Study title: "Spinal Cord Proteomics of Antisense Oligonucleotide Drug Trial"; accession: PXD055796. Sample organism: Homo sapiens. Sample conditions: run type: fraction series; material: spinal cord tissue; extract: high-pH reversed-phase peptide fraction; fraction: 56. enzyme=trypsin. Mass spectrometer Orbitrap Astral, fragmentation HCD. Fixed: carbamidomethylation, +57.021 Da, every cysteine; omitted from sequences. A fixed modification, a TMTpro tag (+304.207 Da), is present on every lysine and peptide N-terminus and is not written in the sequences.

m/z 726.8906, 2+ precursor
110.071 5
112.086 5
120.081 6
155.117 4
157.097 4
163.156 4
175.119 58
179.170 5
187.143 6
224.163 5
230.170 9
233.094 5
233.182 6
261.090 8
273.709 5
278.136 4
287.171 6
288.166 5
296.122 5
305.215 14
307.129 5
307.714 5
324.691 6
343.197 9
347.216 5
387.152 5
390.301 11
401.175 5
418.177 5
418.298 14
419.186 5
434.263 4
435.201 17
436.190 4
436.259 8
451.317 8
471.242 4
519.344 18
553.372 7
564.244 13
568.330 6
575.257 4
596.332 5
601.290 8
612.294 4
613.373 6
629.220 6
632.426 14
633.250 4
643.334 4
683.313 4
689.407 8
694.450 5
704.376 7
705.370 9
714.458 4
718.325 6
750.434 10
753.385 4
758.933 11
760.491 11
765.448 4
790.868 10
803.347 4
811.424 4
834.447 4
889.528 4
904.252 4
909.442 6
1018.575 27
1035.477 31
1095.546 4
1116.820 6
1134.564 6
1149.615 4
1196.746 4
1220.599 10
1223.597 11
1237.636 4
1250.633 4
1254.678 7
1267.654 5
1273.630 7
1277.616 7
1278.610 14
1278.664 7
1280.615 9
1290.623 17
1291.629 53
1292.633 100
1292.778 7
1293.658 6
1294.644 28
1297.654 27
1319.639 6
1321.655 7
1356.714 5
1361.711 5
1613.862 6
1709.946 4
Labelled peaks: 175.119 (y1); 435.201 (y3); 564.244 (y4); 1035.477 (y8); 418.298 (b1); 519.344 (b2); 632.426 (b3); 760.491 (b4); 889.528 (b5); 1018.575 (b6); 1149.615 (b7); 1278.664 (b8); 418.177 (y3-17); 390.301 (a1); 343.197 (int TLQ); 387.152 (int QEE); 112.086 (Imm-R-17); 305.215 (whole tag)
Proposed peptide: ITLQEEMER
Chance of being right: 99%
Modified residues: only the fixed ones; Molecular formula: C55[13C]7H106N14[15N]2O21S; Monoisotopic mass: 1451.7615 Da; Precursor error: +3.6 ppm; Matched intensity: 28%; Bonds covered: 8 of 8; Species: Homo sapiens; Cleavage: one end was not made by the enzyme; Residues whose order the peaks leave open: none